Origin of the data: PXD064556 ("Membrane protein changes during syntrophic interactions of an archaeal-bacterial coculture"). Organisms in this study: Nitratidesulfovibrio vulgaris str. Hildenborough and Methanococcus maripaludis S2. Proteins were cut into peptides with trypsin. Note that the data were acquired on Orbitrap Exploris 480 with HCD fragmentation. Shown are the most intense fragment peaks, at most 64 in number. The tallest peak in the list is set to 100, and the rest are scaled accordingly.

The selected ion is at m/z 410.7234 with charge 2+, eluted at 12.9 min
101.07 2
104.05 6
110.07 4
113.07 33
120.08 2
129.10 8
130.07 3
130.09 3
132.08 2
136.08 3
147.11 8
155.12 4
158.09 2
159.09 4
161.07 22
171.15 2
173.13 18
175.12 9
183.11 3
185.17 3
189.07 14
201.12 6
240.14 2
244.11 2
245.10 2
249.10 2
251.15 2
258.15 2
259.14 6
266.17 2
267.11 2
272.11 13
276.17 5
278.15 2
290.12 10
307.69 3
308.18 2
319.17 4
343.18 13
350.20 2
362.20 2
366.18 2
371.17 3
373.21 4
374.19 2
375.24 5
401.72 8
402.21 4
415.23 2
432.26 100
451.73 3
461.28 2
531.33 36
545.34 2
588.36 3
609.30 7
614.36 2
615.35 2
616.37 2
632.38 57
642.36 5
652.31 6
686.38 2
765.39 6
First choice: GMTVGVTR
Confidence in the match: 0.99
Calculated mass: 819.4273 Da
Error: +6.1 ppm
Intensity explained: 68%
Bonds covered: 6 of 7
Protein: Threonine synthase (thrC, Q6M0Y3)
Location: 109-116
Species: Methanococcus maripaludis
Precursor neutral mass: 819.432 Da
Stretches of unproven order: G1-M2
Fragment assignments: 104.05 [imm M] | 158.09 [y1-NH3] | 161.07 [a2] | 173.13 [int TV-CO] | 175.12 [y1] | 183.11 [int TV-H2O] | 189.07 [b2] | 201.12 [int TV] | 240.14 [int TVG-H2O] | 258.15 [int TVG] | 259.14 [y2-NH3] | 266.17 [y5 2+] | 272.11 [b3-H2O] | 276.17 [y2] | 290.12 [b3] | 307.69 [y6-H2O 2+] | 308.18 [y6-NH3 2+] | 371.17 [b4-H2O] | 373.21 [y7-H2O 2+] | 375.24 [y3] | 401.72 [precursor-H2O 2+] | 415.23 [y4-NH3] | 432.26 [y4] | 531.33 [y5] | 614.36 [y6-H2O] | 615.35 [y6-NH3] | 632.38 [y6]
Likely also present: VHHLQAIISGR, 3+, precursor 410.91. Ions: 319.17 [y3] | 374.19 [b3] | 545.34 [y5] | 686.38 [b6]